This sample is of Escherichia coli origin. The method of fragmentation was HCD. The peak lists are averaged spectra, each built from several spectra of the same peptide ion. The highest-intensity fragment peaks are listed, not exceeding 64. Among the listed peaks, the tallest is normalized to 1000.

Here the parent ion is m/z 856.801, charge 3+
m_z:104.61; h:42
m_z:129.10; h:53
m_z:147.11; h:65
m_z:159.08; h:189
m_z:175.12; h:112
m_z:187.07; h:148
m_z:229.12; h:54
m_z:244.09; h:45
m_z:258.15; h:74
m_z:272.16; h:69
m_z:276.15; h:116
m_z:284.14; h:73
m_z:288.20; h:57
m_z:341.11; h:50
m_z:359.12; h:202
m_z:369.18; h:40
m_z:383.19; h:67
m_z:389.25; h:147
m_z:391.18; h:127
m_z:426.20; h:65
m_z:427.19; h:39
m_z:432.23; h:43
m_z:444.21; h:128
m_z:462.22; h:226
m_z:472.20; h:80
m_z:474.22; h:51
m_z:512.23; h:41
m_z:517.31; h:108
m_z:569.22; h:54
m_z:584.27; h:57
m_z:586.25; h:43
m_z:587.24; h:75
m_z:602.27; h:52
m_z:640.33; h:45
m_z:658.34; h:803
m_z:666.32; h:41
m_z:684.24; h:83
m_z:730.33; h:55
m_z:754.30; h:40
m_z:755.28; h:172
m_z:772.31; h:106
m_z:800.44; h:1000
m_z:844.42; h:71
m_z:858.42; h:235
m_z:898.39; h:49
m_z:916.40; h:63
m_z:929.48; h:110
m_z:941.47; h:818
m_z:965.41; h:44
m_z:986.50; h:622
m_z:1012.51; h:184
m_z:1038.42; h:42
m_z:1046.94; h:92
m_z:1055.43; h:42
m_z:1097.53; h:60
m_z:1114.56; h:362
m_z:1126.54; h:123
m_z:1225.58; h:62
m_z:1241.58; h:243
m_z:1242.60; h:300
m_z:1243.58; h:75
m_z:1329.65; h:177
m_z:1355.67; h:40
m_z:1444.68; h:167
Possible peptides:
1) SRALAILKSALDSQQGEPWQTIR [0.99]
Calculated mass: 2567.3820 Da; Share of listed intensity explained: 37%; Taxon: Escherichia coli
Annotated peaks:
m_z:104.61; h:42; ann:n/a
m_z:129.10; h:53; ann:n/a
m_z:147.11; h:65; ann:n/a
m_z:159.08; h:189; ann:n/a
m_z:175.12; h:112; ann:y1
m_z:187.07; h:148; ann:n/a
m_z:229.12; h:54; ann:n/a
m_z:244.09; h:45; ann:n/a
m_z:258.15; h:74; ann:n/a
m_z:272.16; h:69; ann:internal-SAL
m_z:276.15; h:116; ann:n/a
m_z:284.14; h:73; ann:n/a
m_z:288.20; h:57; ann:y2
m_z:341.11; h:50; ann:n/a
m_z:359.12; h:202; ann:n/a
m_z:369.18; h:40; ann:n/a
m_z:383.19; h:67; ann:n/a
m_z:389.25; h:147; ann:y3
m_z:391.18; h:127; ann:n/a
m_z:426.20; h:65; ann:n/a
m_z:427.19; h:39; ann:n/a
m_z:432.23; h:43; ann:n/a
m_z:444.21; h:128; ann:internal-LDSQ
m_z:462.22; h:226; ann:n/a
m_z:472.20; h:80; ann:n/a
m_z:474.22; h:51; ann:n/a
m_z:512.23; h:41; ann:n/a
m_z:517.31; h:108; ann:y4
m_z:569.22; h:54; ann:n/a
m_z:584.27; h:57; ann:n/a
m_z:586.25; h:43; ann:n/a
m_z:587.24; h:75; ann:n/a
m_z:602.27; h:52; ann:n/a
m_z:640.33; h:45; ann:n/a
m_z:658.34; h:803; ann:n/a
m_z:666.32; h:41; ann:n/a
m_z:684.24; h:83; ann:n/a
m_z:730.33; h:55; ann:n/a
m_z:754.30; h:40; ann:n/a
m_z:755.28; h:172; ann:n/a
m_z:772.31; h:106; ann:n/a
m_z:800.44; h:1000; ann:y6
m_z:844.42; h:71; ann:n/a
m_z:858.42; h:235; ann:y15(2+)
m_z:898.39; h:49; ann:n/a
m_z:916.40; h:63; ann:n/a
m_z:929.48; h:110; ann:y7
m_z:941.47; h:818; ann:n/a
m_z:965.41; h:44; ann:n/a
m_z:986.50; h:622; ann:y8
m_z:1012.51; h:184; ann:n/a
m_z:1038.42; h:42; ann:n/a
m_z:1046.94; h:92; ann:n/a
m_z:1055.43; h:42; ann:n/a
m_z:1097.53; h:60; ann:y9-NH3
m_z:1114.56; h:362; ann:y9
m_z:1126.54; h:123; ann:n/a
m_z:1225.58; h:62; ann:y10-NH3
m_z:1241.58; h:243; ann:n/a
m_z:1242.60; h:300; ann:n/a
m_z:1243.58; h:75; ann:n/a
m_z:1329.65; h:177; ann:y11
m_z:1355.67; h:40; ann:n/a
m_z:1444.68; h:167; ann:y12